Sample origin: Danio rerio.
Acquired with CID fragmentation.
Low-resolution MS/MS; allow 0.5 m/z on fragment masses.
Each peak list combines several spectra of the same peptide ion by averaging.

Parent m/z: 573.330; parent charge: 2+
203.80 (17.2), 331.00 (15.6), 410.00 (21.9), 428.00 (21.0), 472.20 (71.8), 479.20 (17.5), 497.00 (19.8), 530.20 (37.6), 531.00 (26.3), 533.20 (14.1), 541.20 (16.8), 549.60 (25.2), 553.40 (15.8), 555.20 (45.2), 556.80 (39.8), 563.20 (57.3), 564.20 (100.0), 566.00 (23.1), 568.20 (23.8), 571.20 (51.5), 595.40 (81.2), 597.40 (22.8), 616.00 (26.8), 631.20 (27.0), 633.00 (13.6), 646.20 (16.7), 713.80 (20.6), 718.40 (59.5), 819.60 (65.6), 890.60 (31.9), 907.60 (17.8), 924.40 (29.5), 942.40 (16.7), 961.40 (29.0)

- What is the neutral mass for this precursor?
  1144.645 Da; that is (m/z − 1.00728) times 2.

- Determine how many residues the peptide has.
  It has 13 residues.

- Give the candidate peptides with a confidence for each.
  1) LAAATSTGGLVGK [almost certain]

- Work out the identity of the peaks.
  {"p-H2O++": 564.20, "y9": 819.60, "y8": 718.40, "y6": 530.20, "y10": 890.60, "b11-H2O": 924.40, "y11": 961.40, "y7": 631.20, "b7": 616.00, "b5-H2O or y9++": 410.00, "b5": 428.00, "y2": 203.80, "b11": 942.40}

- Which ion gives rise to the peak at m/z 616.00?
  m/z 616.00 corresponds to b7, i.e. the first 7 residues (LAAATST), charge 1+.

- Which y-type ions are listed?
  y2, y6, y7, y8, y9, y10 and y11.

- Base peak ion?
  The ion p-H2O++ accounts for m/z 564.20: the whole peptide after loss of water.

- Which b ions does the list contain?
  b5, b7 and b11.